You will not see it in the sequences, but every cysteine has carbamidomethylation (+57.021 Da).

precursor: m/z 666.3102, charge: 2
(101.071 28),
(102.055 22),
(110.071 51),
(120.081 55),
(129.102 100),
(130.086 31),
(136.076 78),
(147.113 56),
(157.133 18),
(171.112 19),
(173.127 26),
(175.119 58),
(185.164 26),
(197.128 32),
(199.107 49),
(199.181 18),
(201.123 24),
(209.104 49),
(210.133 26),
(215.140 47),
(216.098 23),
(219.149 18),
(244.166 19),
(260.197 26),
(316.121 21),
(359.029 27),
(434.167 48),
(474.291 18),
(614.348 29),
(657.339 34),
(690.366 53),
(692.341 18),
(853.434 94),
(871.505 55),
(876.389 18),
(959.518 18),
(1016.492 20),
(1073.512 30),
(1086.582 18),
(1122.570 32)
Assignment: SGNGYYSEDVLK
Reliability: 99%
Molecular formula: C58H86N14O22
Calculated monoisotopic mass: 1330.6041 Da
Precursor error: +1.3 ppm
Intensity explained: 38%
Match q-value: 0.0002
From protein: Acetyltransferase RfbO, CysE/LacA/LpxA/NodL family (VC_0252, H9L4Q4)
Position in protein: 2-13
Neutral mass: 1330.606 Da
What each peak is:
ion	m/z
y1	147.113
y2	260.197
y4	474.291
y6	690.366
y7	853.434
y8	1016.492
y9	1073.512
b4	316.121
y1-18	129.102
y1-17	130.086
imm E	102.055
imm Y	136.076

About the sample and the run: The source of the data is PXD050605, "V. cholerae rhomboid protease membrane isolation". The sample under study is from Vibrio cholerae O1 biovar El Tor str. N16961. Experimental condition: strain: N16961; material: membrane fraction; fraction: gel band 10. Enzyme: trypsin. The peptides were measured on Orbitrap Fusion Lumos.